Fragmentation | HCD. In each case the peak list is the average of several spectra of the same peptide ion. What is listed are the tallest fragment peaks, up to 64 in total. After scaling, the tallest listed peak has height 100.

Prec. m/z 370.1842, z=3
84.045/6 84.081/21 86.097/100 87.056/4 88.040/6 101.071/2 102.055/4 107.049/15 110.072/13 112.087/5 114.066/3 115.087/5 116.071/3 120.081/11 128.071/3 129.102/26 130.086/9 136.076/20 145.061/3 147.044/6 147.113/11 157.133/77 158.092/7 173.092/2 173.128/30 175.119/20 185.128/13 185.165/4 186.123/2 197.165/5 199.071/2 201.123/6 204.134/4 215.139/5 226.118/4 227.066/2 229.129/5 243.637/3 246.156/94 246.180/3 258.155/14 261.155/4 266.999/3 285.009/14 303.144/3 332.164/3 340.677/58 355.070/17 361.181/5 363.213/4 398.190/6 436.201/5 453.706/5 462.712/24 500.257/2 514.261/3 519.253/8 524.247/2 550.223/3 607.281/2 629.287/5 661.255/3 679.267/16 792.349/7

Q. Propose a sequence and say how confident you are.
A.
1. ALEDYRDAR [0.99]

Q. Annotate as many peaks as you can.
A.
175.119  y(1)
246.156  y(2)
361.181  y(3)
340.677  y(5)^2
398.190  y(6)^2
462.712  y(7)^2
519.253  y(8)^2
185.128  b(2)
158.092  y(1)-NH3
229.129  y(2)-NH3
500.257  y(4)-NH3
332.164  y(5)-NH3^2
453.706  y(7)-H2O^2
157.133  a(2)
550.223  internal-DYRD
84.045  immonium E-H2O
86.097  immonium L/I
88.040  immonium D
102.055  immonium E
112.087  immonium R-NH3
136.076  immonium Y

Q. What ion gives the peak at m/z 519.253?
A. m/z 519.253 is identified as y(8)^2, representing the last 8 residues (LEDYRDAR), charge 2+.

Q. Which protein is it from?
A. Pyruvate dehydrogenase [ubiquinone] (poxB, P07003), residues 335 to 343.